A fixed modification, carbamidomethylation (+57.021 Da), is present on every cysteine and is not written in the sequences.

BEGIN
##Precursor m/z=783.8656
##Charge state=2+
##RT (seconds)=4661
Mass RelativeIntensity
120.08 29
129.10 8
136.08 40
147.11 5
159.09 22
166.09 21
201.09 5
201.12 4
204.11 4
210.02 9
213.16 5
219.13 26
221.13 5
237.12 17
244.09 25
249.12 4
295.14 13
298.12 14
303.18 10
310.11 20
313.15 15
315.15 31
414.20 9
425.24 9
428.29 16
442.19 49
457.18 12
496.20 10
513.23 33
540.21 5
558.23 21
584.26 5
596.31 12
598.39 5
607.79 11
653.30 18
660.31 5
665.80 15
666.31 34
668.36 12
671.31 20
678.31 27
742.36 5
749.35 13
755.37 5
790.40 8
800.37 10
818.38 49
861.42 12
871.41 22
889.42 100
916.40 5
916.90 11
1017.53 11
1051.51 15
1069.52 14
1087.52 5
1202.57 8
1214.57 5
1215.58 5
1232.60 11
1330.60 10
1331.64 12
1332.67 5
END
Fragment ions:
y1 +F	166.09
y2 +A	237.12
y6	678.31
y7 +A	749.35
b3 +DGH	310.11
b4 +F	457.18
b5 +T	558.23
b6 +L	671.31
b7 +F	818.38
b8 +A	889.42
b10 +PT	1087.52
b12 +NE	1330.60
b12²⁺	665.80
b6-H2O	653.30
b7-H2O	800.37
b8-H2O	871.41
b10-H2O	1069.52
a8	861.42
internal-EA	201.09
internal-FT-CO	221.13
internal-NE	244.09
internal-FT	249.12
internal-PTN-H2O	295.14
internal-PTN	313.15
internal-PTNE	442.19
internal-PTNEA	513.23
immonium F	120.08
Best match: DGHFTLFAPTNEAF
Certainty: secure, 99%
Could also be: nothing close
Modifications: none
Elemental formula: C73H99N17O22
Calculated monoisotopic mass: 1565.7151 Da
Mass error: +1.0 ppm
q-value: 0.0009
From protein: Periostin (POSTN, Q15063)
Organism: Homo sapiens
Neutral mass: 1565.717 Da
Peptide ends: one end was not made by the enzyme
Order not fixed by the main ion series: D1-H3, P9-T10, N11-E12

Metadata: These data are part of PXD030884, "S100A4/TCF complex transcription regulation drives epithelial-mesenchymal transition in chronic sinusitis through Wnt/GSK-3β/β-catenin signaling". The sample analysed here came from Homo sapiens. Tissue proteins digested in solution with trypsin after DTT reduction and iodoacetamide alkylation, C18 cleanup; EASY-nLC 1000 C18 nanoLC, 90 min gradient, Q Exactive Plus Orbitrap, data-dependent top-10 HCD, label-free MaxQuant quantification. The sample: material: nasal mucosa tissue; clinical group: chronic rhinosinusitis. Digestion enzyme: trypsin. Method used for fragmentation: HCD.